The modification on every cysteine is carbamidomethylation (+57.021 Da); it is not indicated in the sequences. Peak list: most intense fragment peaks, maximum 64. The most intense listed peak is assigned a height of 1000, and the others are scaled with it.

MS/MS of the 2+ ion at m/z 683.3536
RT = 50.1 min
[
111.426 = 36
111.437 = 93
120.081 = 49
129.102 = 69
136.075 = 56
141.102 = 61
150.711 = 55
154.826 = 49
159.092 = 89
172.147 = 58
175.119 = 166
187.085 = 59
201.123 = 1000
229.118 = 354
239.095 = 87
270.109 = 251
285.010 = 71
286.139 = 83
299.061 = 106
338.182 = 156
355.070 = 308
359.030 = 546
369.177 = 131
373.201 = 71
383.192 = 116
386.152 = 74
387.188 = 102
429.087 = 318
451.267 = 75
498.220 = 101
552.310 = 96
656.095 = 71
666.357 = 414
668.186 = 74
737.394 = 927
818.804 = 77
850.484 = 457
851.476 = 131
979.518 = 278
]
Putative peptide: DLGTEIANTLYR
Confidence in the match: firm
Matched intensity: 60%
Backbone bonds with an ion: 10 of 11
Protein's organism: Homo sapiens
Measured neutral mass: 1364.693 Da
Marked peaks: imm. Y 136.075; y1 175.119; a2 201.123; b2 229.118; b3 286.139; y2 338.182; b4-H2O 369.177; b4 387.188; y3 451.267; b5-H2O 498.220; y4 552.310; y5 666.357; y6 737.394; y7 850.484; y8 979.518

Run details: Derived from Homo sapiens. Fragmentation: HCD.